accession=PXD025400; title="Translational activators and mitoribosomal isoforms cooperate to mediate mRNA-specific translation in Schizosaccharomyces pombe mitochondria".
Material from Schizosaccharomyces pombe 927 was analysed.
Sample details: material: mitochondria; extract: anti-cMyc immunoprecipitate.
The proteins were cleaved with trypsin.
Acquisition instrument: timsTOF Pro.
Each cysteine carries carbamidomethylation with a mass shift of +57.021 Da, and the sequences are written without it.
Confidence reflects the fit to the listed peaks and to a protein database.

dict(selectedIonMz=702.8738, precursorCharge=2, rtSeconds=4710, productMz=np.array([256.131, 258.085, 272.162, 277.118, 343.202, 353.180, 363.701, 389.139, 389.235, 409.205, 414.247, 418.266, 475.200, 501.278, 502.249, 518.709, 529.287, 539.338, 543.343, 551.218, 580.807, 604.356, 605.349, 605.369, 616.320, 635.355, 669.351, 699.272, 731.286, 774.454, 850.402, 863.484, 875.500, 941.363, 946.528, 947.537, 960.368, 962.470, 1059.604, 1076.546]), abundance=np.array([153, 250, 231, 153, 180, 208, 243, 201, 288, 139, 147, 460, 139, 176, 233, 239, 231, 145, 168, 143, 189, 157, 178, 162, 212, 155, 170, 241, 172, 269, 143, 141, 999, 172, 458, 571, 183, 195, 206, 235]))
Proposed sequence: ESLEATGLWLASK
Match probability: 90%
Mods: none | Chemical formula: C63H101N15O21 | Calculated mass: 1403.7296 Da | Share of listed intensity explained: 30% | Species: Schizosaccharomyces pombe | Stretches of unproven order: E1-E4, G7-L8, L10-K13
Assigned peaks: 418.266 y4; 604.356 y5 +W; 774.454 y7 +GL; 875.500 y8 +T; 946.528 y9 +A; 529.287 y10-H2O(2+); 272.162 TGL internal